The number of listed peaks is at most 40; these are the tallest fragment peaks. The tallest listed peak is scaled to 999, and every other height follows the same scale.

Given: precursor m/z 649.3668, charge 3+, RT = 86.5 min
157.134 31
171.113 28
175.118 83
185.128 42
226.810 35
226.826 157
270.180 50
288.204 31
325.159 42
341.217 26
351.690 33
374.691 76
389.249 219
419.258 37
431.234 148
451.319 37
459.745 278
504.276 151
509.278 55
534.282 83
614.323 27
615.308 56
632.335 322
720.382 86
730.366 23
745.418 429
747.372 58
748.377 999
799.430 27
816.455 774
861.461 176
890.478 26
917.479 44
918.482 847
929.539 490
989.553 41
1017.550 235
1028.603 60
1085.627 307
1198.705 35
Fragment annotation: y1 175.12, y2 288.20, y3 389.25, y4 504.28, y5 632.34, y6 745.42, y7 816.46, y8 929.54, y9 1028.60, y10 1085.63, y11 1198.71, b1 419.26, b2 534.28, b4 748.38, b5 861.46, b6 918.48, b7 1017.55, y5-H2O 614.32, y5-NH3 615.31, y7-NH3 799.43, b4-H2O 730.37, a4 720.38, a7 989.55, IA-CO internal 157.13, LG internal 171.11, IA internal 185.13, VLG internal 270.18, GVIA internal 341.22
Candidates, best first:
- (tmtpro)-NDDVLGVIALQDTLR (confidence 65%)
- (tmtpro)-NDDVLGVLALQDTLR (confidence 35%)
The I/L forms fit the peaks equally well.
Neutral mass: 1945.079 Da

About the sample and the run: Protein digestion was performed with trypsin. Instrument | Orbitrap Fusion Lumos.